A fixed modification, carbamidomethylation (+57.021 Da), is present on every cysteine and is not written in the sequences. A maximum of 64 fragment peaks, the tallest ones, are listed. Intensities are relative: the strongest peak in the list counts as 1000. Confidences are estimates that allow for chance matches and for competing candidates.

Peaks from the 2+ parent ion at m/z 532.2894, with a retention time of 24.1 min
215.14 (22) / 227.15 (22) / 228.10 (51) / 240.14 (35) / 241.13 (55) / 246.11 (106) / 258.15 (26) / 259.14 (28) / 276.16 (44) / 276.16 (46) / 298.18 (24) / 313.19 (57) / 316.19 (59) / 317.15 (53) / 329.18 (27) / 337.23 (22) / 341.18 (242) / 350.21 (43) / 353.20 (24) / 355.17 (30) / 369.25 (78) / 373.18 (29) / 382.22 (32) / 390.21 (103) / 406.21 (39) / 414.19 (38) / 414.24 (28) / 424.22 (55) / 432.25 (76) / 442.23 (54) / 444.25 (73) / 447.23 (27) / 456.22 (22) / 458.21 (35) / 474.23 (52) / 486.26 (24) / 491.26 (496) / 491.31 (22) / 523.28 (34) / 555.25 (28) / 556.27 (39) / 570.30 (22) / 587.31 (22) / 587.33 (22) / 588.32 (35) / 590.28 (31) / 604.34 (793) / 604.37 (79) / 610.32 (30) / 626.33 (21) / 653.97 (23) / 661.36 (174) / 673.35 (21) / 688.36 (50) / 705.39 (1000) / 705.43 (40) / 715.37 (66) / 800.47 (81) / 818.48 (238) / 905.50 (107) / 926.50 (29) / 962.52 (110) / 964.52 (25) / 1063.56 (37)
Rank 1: TGSLTITNTR 99%
Modified residues: none; Calculated monoisotopic mass: 1062.5669 Da; Explained intensity: 71%; Cleavages seen: 8 of 9; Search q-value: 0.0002; Measured neutral mass: 1062.564 Da; Residues the ladder does not order: T9-R10
Identified fragments:
| m/z | ion |
|---|---|
| 228.10 | b3-H2O |
| 246.11 | b3 |
| 258.15 | int. GSL |
| 259.14 | y2-NH3 |
| 276.16 | y2 |
| 316.19 | int. TIT |
| 329.18 | int. ITN |
| 341.18 | b4-H2O |
| 353.20 | y6²⁺ |
| 373.18 | y3-NH3 |
| 390.21 | y3 |
| 442.23 | b5-H2O |
| 444.25 | y8-H2O²⁺ |
| 474.23 | y4-NH3 |
| 491.26 | y4 |
| 523.28 | precursor-H2O²⁺ |
| 587.31 | y5-NH3 |
| 604.34 | y5 |
| 688.36 | y6-NH3 |
| 705.39 | y6 |
| 800.47 | y7-H2O |
| 818.48 | y7 |
| 905.50 | y8 |
| 962.52 | y9 |

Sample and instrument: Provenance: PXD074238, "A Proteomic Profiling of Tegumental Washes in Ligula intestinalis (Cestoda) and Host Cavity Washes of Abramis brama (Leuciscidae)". Conditions of this sample: extract: PBS wash with protease inhibitors. The protease here was trypsin. The instrument used was timsTOF Pro.